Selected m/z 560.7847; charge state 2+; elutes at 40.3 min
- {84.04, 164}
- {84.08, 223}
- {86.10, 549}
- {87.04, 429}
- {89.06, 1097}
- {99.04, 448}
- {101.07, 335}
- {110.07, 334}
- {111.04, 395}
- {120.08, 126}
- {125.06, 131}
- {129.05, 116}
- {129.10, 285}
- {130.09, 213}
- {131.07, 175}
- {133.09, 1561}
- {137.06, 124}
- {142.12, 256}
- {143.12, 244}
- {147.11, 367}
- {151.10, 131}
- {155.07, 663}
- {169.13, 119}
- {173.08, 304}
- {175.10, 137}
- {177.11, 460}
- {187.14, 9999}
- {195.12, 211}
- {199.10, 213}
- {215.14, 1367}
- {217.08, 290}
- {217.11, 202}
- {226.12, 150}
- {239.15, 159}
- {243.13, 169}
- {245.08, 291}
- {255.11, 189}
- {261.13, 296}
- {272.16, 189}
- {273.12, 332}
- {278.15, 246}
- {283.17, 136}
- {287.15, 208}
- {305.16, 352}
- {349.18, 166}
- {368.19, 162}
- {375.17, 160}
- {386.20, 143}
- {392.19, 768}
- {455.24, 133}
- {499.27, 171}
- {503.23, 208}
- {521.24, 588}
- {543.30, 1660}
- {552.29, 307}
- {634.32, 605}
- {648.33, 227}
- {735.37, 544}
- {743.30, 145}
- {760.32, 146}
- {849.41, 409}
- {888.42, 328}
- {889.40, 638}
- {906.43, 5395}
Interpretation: TIGNTLENMK - 99%
PTMs: none; Elemental formula: C46H81N13O17S; Backbone bonds with an ion: 8 of 9
Peak assignments: 187.14 -> a2 | 906.43 -> y8 | 215.14 -> b2 | 392.19 -> y3 | 889.40 -> y8-NH3 | 634.32 -> y5 | 521.24 -> y4 | 86.10 -> imm(L/I) | 735.37 -> y6 | 849.41 -> y7 | 147.11 -> y1 | 273.12 -> internal GNT | 888.42 -> y8-H2O | 129.10 -> y1-H2O | 278.15 -> y2 | 84.08 -> imm(K-NH3) | 130.09 -> y1-NH3 | 503.23 -> y4-H2O | 272.16 -> b3 | 255.11 -> internal GNT-H2O | 84.04 -> imm(E-H2O) | 368.19 -> y6^2 | 375.17 -> y3-NH3 | 386.20 -> b4

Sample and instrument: Sample from Methanococcus maripaludis. Experimental condition: material: Strep-Tactin affinity-purified protein complexes. Digestion enzyme: trypsin. For these measurements the instrument was Orbitrap Fusion Lumos.